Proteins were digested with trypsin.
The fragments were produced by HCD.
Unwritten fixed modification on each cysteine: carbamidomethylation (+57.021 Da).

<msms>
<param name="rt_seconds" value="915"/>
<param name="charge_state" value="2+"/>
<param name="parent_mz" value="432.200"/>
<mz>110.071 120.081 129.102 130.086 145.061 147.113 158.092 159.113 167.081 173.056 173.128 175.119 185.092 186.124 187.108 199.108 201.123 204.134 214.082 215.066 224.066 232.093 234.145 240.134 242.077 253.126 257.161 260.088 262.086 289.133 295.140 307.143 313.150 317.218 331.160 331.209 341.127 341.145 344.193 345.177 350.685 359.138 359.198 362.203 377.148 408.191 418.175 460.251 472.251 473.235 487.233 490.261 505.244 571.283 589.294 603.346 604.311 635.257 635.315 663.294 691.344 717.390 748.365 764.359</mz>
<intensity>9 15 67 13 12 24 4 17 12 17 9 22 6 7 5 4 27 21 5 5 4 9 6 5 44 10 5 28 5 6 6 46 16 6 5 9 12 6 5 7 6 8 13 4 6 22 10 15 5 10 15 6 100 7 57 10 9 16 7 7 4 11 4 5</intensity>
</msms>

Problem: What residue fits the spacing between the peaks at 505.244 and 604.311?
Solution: With a residue mass of 99.068, valine (V) matches the gap of 99.067.

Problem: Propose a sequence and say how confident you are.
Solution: N[Deamidated]GSVPTCK
Probability: 99%
Competing matches: n/a

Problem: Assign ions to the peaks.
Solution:
* 147.113 = y1 +K
* 307.143 = y2 +C
* 408.191 = y3 +T
* 505.244 = y4 +P
* 253.126 = y4++
* 604.311 = y5 +V
* 691.344 = y6 +S
* 748.365 = y7 +G
* 173.056 = b2 +N[Deamidated]G
* 260.088 = b3 +S
* 129.102 = y1-H2O
* 130.086 = y1-NH3
* 289.133 = y2-H2O
* 487.233 = y4-H2O
* 242.077 = b3-H2O
* 341.145 = b4-H2O
* 145.061 = a2
* 232.093 = a3
* 159.113 = int SV-CO
* 187.108 = int SV
* 199.108 = int PT
* 262.086 = int TC
* 341.127 = int PTC-H2O
* 359.138 = int PTC

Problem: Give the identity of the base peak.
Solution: That's y4 at m/z 505.244, in other words the last 4 residues (PTCK), charge 1+.